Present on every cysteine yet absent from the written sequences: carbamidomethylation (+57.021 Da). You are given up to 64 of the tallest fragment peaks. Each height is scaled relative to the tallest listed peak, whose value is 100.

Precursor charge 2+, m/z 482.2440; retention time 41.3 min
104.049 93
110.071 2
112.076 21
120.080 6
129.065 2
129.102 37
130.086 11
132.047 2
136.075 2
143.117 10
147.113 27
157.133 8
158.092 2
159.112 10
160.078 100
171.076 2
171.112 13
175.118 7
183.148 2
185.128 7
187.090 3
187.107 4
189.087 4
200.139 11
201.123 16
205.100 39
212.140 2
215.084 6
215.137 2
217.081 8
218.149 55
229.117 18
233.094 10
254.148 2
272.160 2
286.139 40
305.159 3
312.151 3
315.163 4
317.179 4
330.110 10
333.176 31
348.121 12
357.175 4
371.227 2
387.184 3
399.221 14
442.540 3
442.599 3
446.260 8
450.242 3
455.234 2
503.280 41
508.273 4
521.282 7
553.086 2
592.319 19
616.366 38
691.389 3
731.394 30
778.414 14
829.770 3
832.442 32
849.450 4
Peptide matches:
  MTDLGLDAK, probability 99%
Modifications: none; Elemental formula: C40H70N10O15S; Calculated monoisotopic mass: 962.4743 Da; Mass error: -0.9 ppm; Matched intensity: 60%; Bond coverage: 8 of 8; Source protein: Asparagine--tRNA ligase (asnS, A0AA87TEW4); Observed mass: 962.473 Da
Fragment assignments:
147.113 y(1)
218.149 y(2)
333.176 y(3)
446.260 y(4)
503.280 y(5)
616.366 y(6)
731.394 y(7)
832.442 y(8)
233.094 b(2)
348.121 b(3)
129.102 y(1)-H2O
130.086 y(1)-NH3
200.139 y(2)-H2O
201.123 y(2)-NH3
315.163 y(3)-H2O
215.084 b(2)-H2O
330.110 b(3)-H2O
205.100 a(2)
143.117 LG-CO internal
171.112 LG internal
189.087 TD-CO internal
217.081 TD internal
229.117 DL internal
286.139 DLG internal
357.175 GLDA internal
387.184 TDLG internal
399.221 DLGL internal

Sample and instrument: Conditions of this sample: material: cell pellet. Proteins were cut into peptides with trypsin. Instrument of acquisition: Q Exactive.